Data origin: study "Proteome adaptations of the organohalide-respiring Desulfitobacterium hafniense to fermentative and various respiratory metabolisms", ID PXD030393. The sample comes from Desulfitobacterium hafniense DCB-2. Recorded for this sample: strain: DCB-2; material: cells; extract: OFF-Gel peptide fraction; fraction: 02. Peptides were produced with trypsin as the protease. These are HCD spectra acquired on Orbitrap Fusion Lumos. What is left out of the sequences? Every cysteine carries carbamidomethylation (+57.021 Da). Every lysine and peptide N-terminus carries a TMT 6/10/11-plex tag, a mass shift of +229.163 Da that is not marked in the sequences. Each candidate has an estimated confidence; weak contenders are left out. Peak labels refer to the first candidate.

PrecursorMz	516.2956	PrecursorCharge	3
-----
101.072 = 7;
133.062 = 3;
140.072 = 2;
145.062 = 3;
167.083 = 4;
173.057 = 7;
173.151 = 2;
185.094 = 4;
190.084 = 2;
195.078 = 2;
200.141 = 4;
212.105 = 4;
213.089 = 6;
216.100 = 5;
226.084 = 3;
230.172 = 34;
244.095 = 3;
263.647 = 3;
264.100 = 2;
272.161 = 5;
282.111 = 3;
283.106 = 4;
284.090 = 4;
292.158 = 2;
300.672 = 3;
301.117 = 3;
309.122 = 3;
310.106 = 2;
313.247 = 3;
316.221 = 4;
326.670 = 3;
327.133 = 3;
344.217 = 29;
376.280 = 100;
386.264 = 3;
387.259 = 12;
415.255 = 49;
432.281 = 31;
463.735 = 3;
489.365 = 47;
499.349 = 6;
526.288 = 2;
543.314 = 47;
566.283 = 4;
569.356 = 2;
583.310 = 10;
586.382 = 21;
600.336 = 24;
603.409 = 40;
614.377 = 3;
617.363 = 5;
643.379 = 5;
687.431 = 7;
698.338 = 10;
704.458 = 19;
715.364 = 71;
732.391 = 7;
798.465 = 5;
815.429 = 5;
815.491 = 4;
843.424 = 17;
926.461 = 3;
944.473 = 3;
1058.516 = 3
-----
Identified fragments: 376.280 = y1 | 489.365 = y2 | 603.409 = y3 | 704.458 = y4 | 344.217 = b1 | 415.255 = b2 | 543.314 = b3 | 600.336 = b4 | 715.364 = b5 | 843.424 = b6 | 944.473 = b7 | 1058.516 = b8 | 586.382 = y3-NH3 | 687.431 = y4-NH3 | 815.491 = y5-NH3 | 526.288 = b3-NH3 | 583.310 = b4-NH3 | 698.338 = b5-NH3 | 926.461 = b7-H2O | 316.221 = a1 | 387.259 = a2 | 815.429 = a6 | 145.062 = internal GD-CO | 173.057 = internal GD | 216.100 = internal TN | 244.095 = internal DQ | 301.117 = internal QGD | 101.072 = immonium Q | 230.172 = intact tag
Peptide call: NAQGDQTNLK
Assignment confidence: confident
PTMs: only the fixed ones; Chemical formula: C59[13C]8H113N17[15N]2O22; Monoisotopic mass: 1545.8517 Da; Mass error: +8.6 ppm; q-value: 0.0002; Protein match: ABC transporter substrate-binding protein (Dhaf_4553, B8FWQ6); Residues: 75-84; Neutral mass: 1545.865 Da; Order not fixed by the main ion series: none